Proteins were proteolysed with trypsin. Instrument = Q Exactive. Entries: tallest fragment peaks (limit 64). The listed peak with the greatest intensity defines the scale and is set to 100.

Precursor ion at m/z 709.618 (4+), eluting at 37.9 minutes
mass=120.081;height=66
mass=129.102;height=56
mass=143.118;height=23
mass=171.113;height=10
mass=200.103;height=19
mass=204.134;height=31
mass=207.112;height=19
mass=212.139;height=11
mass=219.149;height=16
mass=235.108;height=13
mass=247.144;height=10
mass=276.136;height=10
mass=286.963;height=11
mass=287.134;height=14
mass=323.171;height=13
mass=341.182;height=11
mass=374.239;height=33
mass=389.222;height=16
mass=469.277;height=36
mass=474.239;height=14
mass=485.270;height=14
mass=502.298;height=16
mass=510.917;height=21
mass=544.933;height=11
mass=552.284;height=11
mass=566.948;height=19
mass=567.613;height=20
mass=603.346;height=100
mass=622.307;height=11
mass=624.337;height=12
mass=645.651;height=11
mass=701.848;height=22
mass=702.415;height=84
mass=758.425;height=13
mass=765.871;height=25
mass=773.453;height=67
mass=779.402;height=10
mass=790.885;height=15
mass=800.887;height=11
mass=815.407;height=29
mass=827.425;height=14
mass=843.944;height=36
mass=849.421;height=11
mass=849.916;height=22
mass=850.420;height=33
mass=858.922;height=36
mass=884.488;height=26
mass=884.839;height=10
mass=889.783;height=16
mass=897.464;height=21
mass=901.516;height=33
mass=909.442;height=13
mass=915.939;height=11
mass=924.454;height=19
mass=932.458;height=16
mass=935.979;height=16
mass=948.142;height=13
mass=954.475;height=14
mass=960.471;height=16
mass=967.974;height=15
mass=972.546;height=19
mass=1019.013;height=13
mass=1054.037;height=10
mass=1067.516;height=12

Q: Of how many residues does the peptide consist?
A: 25 residues.

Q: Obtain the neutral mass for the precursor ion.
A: 2834.443 Da [(m/z − 1.00728) × 4].

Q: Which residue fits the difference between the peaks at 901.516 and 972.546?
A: A difference of 71.030 is observed; it matches alanine (A), residue mass 71.037.

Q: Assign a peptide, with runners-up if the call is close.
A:
* M[+15.9949]KLYNLKDHNEQVSFAQAVTQGLGK (near certain, 99%)

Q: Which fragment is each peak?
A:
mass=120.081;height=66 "imm(F)"
mass=129.102;height=56 "y1-H2O"
mass=143.118;height=23 "int(AV-CO)"
mass=171.113;height=10 "int(AV)"
mass=200.103;height=19 "int(AQ)"
mass=204.134;height=31 "y2"
mass=207.112;height=19 "int(SF-CO)"
mass=212.139;height=11 "b2-CH4SO"
mass=219.149;height=16 "?"
mass=235.108;height=13 "int(SF)"
mass=247.144;height=10 "?"
mass=276.136;height=10 "b2"
mass=286.963;height=11 "?"
mass=287.134;height=14 "int(TQG)"
mass=323.171;height=13 "?"
mass=341.182;height=11 "?"
mass=374.239;height=33 "y4"
mass=389.222;height=16 "b3"
mass=469.277;height=36 "?"
mass=474.239;height=14 "?"
mass=485.270;height=14 "y5-NH3"
mass=502.298;height=16 "y5"
mass=510.917;height=21 "b12 3+"
mass=544.933;height=11 "?"
mass=552.284;height=11 "b4"
mass=566.948;height=19 "?"
mass=567.613;height=20 "?"
mass=603.346;height=100 "y6"
mass=622.307;height=11 "?"
mass=624.337;height=12 "?"
mass=645.651;height=11 "b16 3+"
mass=701.848;height=22 "b11 2+"
mass=702.415;height=84 "y7"
mass=758.425;height=13 "?"
mass=765.871;height=25 "b12 2+"
mass=773.453;height=67 "y8"
mass=779.402;height=10 "?"
mass=790.885;height=15 "?"
mass=800.887;height=11 "?"
mass=815.407;height=29 "b13 2+"
mass=827.425;height=14 "?"
mass=843.944;height=36 "?"
mass=849.421;height=11 "?"
mass=849.916;height=22 "b14-H2O 2+"
mass=850.420;height=33 "b14-H2O 2+ 13C"
mass=858.922;height=36 "b14 2+"
mass=884.488;height=26 "y9-NH3"
mass=884.839;height=10 "?"
mass=889.783;height=16 "?"
mass=897.464;height=21 "?"
mass=901.516;height=33 "y9"
mass=909.442;height=13 "?"
mass=915.939;height=11 "?"
mass=924.454;height=19 "?"
mass=932.458;height=16 "b15 2+"
mass=935.979;height=16 "?"
mass=948.142;height=13 "?"
mass=954.475;height=14 "?"
mass=960.471;height=16 "?"
mass=967.974;height=15 "b16 2+"
mass=972.546;height=19 "y10"
mass=1019.013;height=13 "?"
mass=1054.037;height=10 "?"
mass=1067.516;height=12 "b18 2+"

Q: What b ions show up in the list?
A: b2, b3, b4, b11, b12, b13, b14, b15, b16 and b18.